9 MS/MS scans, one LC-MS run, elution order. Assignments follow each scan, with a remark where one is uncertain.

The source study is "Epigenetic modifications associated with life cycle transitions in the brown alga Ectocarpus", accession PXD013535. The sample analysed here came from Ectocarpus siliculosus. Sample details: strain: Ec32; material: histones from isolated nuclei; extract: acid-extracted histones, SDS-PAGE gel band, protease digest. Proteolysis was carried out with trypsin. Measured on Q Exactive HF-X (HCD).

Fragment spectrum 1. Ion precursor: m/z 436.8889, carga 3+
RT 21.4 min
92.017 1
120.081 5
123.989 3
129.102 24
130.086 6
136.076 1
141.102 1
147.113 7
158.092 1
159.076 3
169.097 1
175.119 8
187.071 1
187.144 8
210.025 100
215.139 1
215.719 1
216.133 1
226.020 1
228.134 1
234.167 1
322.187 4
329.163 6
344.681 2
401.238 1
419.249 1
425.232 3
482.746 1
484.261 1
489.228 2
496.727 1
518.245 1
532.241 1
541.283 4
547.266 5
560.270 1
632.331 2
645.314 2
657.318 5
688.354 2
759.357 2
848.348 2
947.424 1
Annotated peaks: 120.081 is imm(F); 129.102 is y(1)-18; 130.086 is y(1)-17; 147.113 is y(1); 216.133 is b(2); 425.232 is y(7)(2+); 482.746 is y(8)(2+); 496.727 is b(8)(2+); 532.241 is b(9)(2+); 547.266 is y(9)(2+)
Top hit: SKEDDRFNAVK
Probability: 90%
Error: -1.6 ppm
Matched intensity: 24%
Backbone bonds with an ion: 6 of 10
Species: Ectocarpus siliculosus

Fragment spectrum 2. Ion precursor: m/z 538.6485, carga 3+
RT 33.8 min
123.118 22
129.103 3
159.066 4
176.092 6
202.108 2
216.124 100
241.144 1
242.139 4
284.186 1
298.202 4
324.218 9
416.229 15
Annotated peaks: 129.103 is b(2)(2+)
Top hit: KKPAKLTWTQAWR
Probability: 60%
Alternative assignments: something else, probability 40%

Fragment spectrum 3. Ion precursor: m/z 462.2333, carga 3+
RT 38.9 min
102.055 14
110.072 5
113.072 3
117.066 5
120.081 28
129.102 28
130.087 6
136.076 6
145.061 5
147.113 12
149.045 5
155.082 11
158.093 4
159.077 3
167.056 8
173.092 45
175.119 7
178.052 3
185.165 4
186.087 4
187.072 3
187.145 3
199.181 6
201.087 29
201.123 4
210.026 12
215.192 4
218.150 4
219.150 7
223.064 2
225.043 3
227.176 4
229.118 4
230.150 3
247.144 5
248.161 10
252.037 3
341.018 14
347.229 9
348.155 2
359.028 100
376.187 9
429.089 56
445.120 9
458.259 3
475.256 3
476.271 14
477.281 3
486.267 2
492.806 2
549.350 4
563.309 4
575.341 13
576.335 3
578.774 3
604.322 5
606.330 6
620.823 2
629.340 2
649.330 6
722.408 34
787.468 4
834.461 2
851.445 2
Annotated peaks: 102.055 is imm(E); 110.072 is imm(H); 117.066 is a(2); 120.081 is imm(F); 129.102 is y(1)-18; 130.087 is y(1)-17; 145.061 is b(2); 147.113 is y(1); 201.123 is y(2)-17; 218.150 is y(2); 486.267 is y(9)(2+); 563.309 is y(11)(2+); 620.823 is y(12)(2+); 649.330 is y(13)(2+); 834.461 is y(8)
Top hit: SGDGPHAAVVEFAK
Probability: 90%
Error: -0.1 ppm
Matched intensity: 20%
Backbone bonds with an ion: 7 of 13
Species: Ectocarpus siliculosus

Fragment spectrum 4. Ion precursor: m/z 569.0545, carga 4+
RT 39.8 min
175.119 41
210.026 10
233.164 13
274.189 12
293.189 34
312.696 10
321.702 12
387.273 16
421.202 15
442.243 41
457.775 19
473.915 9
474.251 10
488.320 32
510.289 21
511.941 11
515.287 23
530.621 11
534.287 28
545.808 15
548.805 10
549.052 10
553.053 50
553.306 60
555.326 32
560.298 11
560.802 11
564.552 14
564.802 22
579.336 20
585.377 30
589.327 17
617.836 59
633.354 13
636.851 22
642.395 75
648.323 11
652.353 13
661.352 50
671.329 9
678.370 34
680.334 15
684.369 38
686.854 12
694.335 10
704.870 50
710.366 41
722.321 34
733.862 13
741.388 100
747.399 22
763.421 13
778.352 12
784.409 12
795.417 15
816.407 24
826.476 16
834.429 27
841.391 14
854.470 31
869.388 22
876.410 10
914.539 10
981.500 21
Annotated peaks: 175.119 is y(1); 274.189 is y(2); 293.189 is y(5)(2+); 312.696 is y(6)-18(2+); 321.702 is y(6)(2+); 387.273 is y(3); 442.243 is b(4); 457.775 is y(9)(2+); 473.915 is y(13)(3+); 474.251 is y(13)(3+)+i; 488.320 is y(4); 515.287 is y(10)(2+); 530.621 is y(15)(3+); 553.053 is parent-64(4+); 553.306 is parent-64(4+)+i; 555.326 is b(5); 564.552 is parent-18(4+); 564.802 is parent-17(4+); 579.336 is y(11)(2+); 585.377 is y(5); 636.851 is y(12)(2+); 642.395 is y(6); 671.329 is b(12)-18(2+); 678.370 is y(13)-64(2+); 680.334 is b(12)(2+); 684.369 is b(6); 710.366 is y(13)(2+); 741.388 is b(7); 763.421 is y(15)-64(2+); 795.417 is y(15)(2+); 816.407 is b(15)(2+); 826.476 is a(8); 854.470 is b(8); 914.539 is y(9)
Top hit: VRADIEGIM[Oxidation]DKDGSKGPTLVR
Probability: 99%
Error: +1.9 ppm
Matched intensity: 62%
Backbone bonds with an ion: 15 of 20
Species: Ectocarpus siliculosus

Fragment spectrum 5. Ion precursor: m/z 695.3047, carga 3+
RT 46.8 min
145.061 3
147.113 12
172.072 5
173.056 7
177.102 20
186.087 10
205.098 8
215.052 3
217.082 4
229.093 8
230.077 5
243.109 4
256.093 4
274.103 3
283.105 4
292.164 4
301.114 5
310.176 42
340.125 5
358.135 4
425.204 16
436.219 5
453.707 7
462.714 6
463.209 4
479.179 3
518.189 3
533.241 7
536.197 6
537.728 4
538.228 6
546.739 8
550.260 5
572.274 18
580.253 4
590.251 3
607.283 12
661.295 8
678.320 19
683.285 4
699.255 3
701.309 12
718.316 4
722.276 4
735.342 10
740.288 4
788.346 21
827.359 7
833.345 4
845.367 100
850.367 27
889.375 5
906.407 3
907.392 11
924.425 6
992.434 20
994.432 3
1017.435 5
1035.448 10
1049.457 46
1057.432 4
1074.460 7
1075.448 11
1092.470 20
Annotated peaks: 145.061 is SG internal; 147.113 is y(1); 172.072 is NG internal; 173.056 is GD internal; 177.102 is GF-28 internal; 186.087 is GQ internal; 205.098 is GF internal; 217.082 is SE internal; 230.077 is GDG internal; 243.109 is NGA internal; 256.093 is GSE-18 internal; 274.103 is GSE internal; 292.164 is y(2)-18; 301.114 is DGQ internal; 310.176 is y(2); 358.135 is GDGQ internal; 425.204 is y(3); 436.219 is b(4); 479.179 is SEFD internal; 533.241 is b(5)-17; 537.728 is b(12)-18(2+); 538.228 is b(12)-17(2+); 546.739 is b(12)(2+); 550.260 is b(5); 572.274 is y(4); 580.253 is y(10)-18(2+); 590.251 is b(6)-17; 607.283 is b(6); 661.295 is b(7)-17; 678.320 is b(7); 701.309 is y(5); 718.316 is b(8)-17; 735.342 is b(8); 788.346 is y(6); 827.359 is y(7)-18; 833.345 is b(9)-17; 845.367 is y(7); 850.367 is b(9); 889.375 is b(10)-18; 907.392 is b(10); 992.434 is y(8); 1017.435 is b(11)-18; 1035.448 is b(11); 1049.457 is y(9); 1074.460 is b(12)-18; 1075.448 is b(12)-17; 1092.470 is b(12)
Top hit: KSGYNGAGDGQGFGSEFDYK
Probability: 99%
Error: +0.2 ppm
Matched intensity: 88%
Backbone bonds with an ion: 16 of 19
Species: Ectocarpus siliculosus

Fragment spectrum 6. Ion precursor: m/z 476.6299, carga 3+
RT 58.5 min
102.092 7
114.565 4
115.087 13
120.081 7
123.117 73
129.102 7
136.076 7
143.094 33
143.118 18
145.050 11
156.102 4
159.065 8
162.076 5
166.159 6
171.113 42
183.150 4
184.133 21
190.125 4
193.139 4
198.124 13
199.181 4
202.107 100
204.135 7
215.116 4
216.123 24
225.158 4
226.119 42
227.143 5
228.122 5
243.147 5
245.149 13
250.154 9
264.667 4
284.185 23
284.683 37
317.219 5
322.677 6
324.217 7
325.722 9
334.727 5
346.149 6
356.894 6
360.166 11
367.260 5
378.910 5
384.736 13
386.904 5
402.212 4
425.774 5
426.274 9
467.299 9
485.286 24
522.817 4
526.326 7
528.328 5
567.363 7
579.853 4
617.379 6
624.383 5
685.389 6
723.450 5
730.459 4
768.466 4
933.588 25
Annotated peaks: 129.102 is y(1)-18; 143.118 is a(2); 171.113 is b(2); 204.135 is y(2); 284.185 is y(5)(2+); 317.219 is y(3); 386.904 is y(11)(3+); 467.299 is y(9)(2+); 522.817 is y(10)-17(2+); 567.363 is y(5); 579.853 is y(11)(2+); 624.383 is y(6); 723.450 is y(7); 933.588 is y(9)
Top hit: VAVPQPLVGHIIGK
Probability: 99%
Error: +1.3 ppm
Matched intensity: 21%
Backbone bonds with an ion: 8 of 13
Species: Ectocarpus siliculosus

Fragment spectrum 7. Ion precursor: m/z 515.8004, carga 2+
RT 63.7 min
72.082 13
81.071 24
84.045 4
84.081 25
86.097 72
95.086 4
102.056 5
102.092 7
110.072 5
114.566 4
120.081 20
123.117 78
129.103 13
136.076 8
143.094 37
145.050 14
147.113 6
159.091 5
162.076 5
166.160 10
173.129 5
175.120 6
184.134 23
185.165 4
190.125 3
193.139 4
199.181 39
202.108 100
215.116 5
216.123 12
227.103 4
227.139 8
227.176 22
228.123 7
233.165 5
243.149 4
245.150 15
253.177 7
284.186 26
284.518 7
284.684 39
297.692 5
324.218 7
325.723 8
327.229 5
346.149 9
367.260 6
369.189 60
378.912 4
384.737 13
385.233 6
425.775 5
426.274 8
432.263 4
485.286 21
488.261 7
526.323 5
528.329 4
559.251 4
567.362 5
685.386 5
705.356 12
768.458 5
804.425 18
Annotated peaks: 72.082 is imm(V); 84.081 is imm(K-17); 86.097 is imm(L/I); 129.103 is y(1)-18; 147.113 is y(1); 159.091 is imm(W); 199.181 is a(2); 227.176 is b(2); 432.263 is y(3); 705.356 is y(6); 804.425 is y(7)
Top hit: LLVGTDWVK
Probability: 95%
Error: +0.4 ppm
Matched intensity: 25%
Backbone bonds with an ion: 4 of 8
Species: Ectocarpus siliculosus

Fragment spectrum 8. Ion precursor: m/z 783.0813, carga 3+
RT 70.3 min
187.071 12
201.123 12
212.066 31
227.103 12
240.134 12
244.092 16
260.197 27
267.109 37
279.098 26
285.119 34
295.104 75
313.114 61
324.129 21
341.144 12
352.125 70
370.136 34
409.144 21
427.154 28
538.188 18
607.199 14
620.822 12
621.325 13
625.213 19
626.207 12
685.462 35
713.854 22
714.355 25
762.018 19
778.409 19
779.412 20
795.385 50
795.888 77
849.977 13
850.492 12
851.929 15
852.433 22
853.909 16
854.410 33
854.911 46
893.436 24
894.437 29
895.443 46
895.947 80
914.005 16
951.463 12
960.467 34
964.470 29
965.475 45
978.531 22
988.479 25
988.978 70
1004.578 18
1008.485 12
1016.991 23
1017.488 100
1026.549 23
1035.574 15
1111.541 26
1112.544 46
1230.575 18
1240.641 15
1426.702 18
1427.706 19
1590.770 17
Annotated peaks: 279.098 is b(2); 685.462 is y(6); 849.977 is y(16)(2+); 914.005 is y(17)(2+); 978.531 is y(18)(2+); 1004.578 is y(9); 1230.575 is b(11)
Top hit: YDIEQGRVPGDIGFDPLKLSK
Probability: 90%
Error: +0.0 ppm
Matched intensity: 8%
Backbone bonds with an ion: 7 of 20
Species: Ectocarpus siliculosus

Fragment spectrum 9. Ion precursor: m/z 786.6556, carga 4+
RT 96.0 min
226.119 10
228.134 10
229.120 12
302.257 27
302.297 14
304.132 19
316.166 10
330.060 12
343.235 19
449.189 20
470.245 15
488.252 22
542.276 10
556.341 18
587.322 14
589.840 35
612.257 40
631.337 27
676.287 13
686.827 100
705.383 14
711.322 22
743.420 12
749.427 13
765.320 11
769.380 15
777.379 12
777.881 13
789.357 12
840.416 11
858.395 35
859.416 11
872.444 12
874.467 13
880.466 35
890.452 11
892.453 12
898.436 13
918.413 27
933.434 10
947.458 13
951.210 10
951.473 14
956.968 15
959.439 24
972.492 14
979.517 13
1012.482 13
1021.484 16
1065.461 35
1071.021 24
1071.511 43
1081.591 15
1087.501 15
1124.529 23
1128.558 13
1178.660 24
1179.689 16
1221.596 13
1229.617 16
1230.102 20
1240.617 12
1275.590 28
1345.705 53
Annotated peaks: 304.132 is b(3); 343.235 is y(3); 470.245 is b(5)-18; 488.252 is b(5); 587.322 is b(6); 631.337 is y(6); 743.420 is b(8); 947.458 is y(17)-18(2+); 972.492 is y(10); 1071.021 is y(19)(2+); 1229.617 is y(22)(2+); 1345.705 is y(13)
Top hit: TAMLAVVGFLTQENWHPLYNGGLSSNPVK
Probability: 90%
Error: +0.7 ppm
Matched intensity: 20%
Backbone bonds with an ion: 10 of 28
Species: Ectocarpus siliculosus